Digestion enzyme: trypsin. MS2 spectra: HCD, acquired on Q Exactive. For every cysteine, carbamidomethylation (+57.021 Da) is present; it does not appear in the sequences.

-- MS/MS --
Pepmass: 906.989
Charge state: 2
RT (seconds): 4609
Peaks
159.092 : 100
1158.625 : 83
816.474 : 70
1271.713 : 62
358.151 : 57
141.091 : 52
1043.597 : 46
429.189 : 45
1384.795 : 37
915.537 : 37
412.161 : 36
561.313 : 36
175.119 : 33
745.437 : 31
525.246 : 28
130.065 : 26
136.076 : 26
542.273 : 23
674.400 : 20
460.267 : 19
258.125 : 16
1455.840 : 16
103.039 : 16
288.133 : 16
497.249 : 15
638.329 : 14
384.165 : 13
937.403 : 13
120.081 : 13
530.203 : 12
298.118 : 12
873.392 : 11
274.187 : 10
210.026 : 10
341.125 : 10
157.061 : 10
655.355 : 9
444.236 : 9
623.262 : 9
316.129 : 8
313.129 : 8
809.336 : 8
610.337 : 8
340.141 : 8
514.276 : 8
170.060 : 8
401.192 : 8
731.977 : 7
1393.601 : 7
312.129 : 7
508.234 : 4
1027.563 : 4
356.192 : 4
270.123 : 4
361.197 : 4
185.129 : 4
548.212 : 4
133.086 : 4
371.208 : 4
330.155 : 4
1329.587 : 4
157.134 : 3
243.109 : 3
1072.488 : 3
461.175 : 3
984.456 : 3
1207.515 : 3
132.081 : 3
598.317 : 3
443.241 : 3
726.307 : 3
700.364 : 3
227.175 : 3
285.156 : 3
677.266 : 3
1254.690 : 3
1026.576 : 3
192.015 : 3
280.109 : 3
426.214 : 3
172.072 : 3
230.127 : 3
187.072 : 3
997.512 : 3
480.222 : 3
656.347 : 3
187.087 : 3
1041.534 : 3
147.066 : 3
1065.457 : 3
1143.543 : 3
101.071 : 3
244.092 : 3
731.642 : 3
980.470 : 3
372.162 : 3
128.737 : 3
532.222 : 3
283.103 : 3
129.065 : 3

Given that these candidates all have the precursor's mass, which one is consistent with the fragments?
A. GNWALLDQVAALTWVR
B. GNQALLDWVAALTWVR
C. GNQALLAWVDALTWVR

Answer: A (GNWALLDQVAALTWVR). Matches (b and y ions) = 19 for A, 10 for B and 7 for C.

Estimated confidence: 98%
Fragment matches: 159.092 imm(W), 1158.625 y10, 816.474 y7, 1271.713 y11, 358.151 b3, 1043.597 y9, 429.189 b4, 1384.795 y12, 915.537 y8, 412.161 b4-17, 561.313 y4, 175.119 y1, 745.437 y6, 525.246 b5-17, 542.273 b5, 674.400 y5, 460.267 y3, 258.125 internal-WA, 1455.840 y13, 288.133 internal-TW, 638.329 b6-17, 274.187 y2, 341.125 b3-17, 655.355 b6, 340.141 b3-18, 514.276 a5, 401.192 a4, 270.123 internal-TW-18, 185.129 internal-AL, 371.208 internal-WAL, 330.155 a3, 157.134 internal-AL-28, 443.241 y3-17, 227.175 internal-LL, 1254.690 y11-17, 1026.576 y9-17, 172.072 b2, 230.127 internal-WA-28, 997.512 b9, 101.071 imm(Q), 244.092 internal-DQ